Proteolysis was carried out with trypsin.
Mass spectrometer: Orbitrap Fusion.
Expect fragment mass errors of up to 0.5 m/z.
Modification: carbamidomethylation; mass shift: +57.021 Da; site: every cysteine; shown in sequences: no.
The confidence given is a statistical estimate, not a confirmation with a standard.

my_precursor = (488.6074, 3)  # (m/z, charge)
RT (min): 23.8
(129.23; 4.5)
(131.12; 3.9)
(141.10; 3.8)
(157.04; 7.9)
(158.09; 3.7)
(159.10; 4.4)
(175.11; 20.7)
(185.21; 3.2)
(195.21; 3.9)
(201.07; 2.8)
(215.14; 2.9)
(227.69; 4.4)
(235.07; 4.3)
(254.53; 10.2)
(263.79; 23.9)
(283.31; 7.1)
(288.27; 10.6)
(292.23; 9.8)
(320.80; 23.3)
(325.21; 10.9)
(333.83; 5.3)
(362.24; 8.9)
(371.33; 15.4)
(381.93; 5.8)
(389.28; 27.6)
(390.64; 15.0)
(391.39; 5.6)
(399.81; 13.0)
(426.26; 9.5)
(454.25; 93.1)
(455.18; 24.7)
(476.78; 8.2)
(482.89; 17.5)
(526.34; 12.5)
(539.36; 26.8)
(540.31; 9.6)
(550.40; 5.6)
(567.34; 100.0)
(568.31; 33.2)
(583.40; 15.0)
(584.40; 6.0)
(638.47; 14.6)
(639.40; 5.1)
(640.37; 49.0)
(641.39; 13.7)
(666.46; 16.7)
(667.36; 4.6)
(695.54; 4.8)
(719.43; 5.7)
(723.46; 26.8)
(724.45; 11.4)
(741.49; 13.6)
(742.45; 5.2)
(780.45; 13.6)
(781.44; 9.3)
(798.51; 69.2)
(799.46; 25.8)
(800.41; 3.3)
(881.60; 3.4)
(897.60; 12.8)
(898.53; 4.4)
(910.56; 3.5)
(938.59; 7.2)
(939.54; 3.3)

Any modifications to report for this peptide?
Negative.

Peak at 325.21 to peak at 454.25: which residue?
The gap is 129.04, which matches glutamate (E), residue mass 129.04.

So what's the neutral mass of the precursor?
Using (m/z − 1.00728) × 3, the mass is 1462.800 Da.

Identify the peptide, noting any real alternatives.
RPAEIVGTGGHTIR (0.99)

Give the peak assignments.
175.11 y1
288.27 y2
389.28 y3
195.21 y3^2
526.34 y4
263.79 y4^2
583.40 y5
292.23 y5^2
640.37 y6
320.80 y6^2
741.49 y7
798.51 y8
399.81 y8^2
897.60 y9
325.21 b3
454.25 b4
227.69 b4^2
567.34 b5
666.46 b6
333.83 b6^2
723.46 b7
881.60 b9
938.59 b10
780.45 y8-H2O
550.40 b5-NH3
129.23 a1
426.26 a4
539.36 a5
638.47 a6
362.24 b7^2 or y7-H2O^2
371.33 y7^2 or y3-H2O
482.89 prec-H2O^3
455.18 b4 isotope
568.31 b5 isotope
584.40 y5 isotope
641.39 y6 isotope
667.36 b6 isotope
724.45 b7 isotope
742.45 y7 isotope
799.46 y8 isotope
898.53 y9 isotope
939.54 b10 isotope

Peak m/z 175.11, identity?
The identity of the m/z 175.11 peak is y1: the last residue (R), charge 1+.

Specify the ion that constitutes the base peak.
What appears at m/z 567.34 is b5, namely the first 5 residues (RPAEI), charge 1+.

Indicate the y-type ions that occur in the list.
y1, y2, y3, y4, y5, y6, y7, y8 and y9.